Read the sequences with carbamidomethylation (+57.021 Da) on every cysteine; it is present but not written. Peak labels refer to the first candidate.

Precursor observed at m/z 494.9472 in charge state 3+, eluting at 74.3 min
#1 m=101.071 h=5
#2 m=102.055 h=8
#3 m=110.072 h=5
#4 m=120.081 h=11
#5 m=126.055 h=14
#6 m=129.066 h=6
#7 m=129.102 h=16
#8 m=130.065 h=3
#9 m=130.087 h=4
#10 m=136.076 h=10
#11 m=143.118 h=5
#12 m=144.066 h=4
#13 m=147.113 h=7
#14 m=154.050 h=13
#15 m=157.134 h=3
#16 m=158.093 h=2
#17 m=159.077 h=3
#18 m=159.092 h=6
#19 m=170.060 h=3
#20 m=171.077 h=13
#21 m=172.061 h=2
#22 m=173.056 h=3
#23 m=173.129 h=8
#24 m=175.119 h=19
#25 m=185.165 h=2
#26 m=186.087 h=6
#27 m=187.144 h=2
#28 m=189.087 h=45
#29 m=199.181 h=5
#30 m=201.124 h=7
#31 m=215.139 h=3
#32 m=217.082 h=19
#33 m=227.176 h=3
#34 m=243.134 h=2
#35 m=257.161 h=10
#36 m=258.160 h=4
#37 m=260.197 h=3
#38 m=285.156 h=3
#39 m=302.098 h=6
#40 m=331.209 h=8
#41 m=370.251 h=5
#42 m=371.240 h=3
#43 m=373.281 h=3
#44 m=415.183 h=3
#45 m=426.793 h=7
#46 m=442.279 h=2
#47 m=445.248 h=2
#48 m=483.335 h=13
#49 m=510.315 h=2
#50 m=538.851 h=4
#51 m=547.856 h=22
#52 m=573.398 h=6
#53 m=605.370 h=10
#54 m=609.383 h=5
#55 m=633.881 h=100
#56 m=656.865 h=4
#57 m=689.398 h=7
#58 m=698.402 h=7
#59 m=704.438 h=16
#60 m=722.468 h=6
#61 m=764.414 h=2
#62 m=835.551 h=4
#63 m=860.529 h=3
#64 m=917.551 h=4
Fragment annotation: 102.055: immonium E, 158.093: y1-NH3, 173.056: int. GD, 175.119: y1, 189.087: a2, 199.181: int. LL-CO, 215.139: int. Q[Deamidated]L-CO, 217.082: b2, 227.176: int. LL, 243.134: int. Q[Deamidated]L, 257.161: y2-NH3, 302.098: int. EGD, 370.251: y6++, 371.240: y3, 415.183: int. GDQ[Deamidated]L, 426.793: y7++, 483.335: y8++, 510.315: y4-NH3, 547.856: y9++, 605.370: y10++, 609.383: y5-NH3, 633.881: y11++, 689.398: y12-H2O++, 698.402: y12++, 722.468: y6-NH3, 835.551: y7-NH3
Sequence: SEGDQ[Deamidated]LLIVRPVR (99%)
Precursor mass error: -0.3 ppm
Taxon: Homo sapiens
Measured neutral mass: 1481.820 Da

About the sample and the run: Species: Homo sapiens. Experimental condition: material: saliva; clinical group: healthy; fraction: 1. Proteins were proteolysed with trypsin. Fragmented using HCD.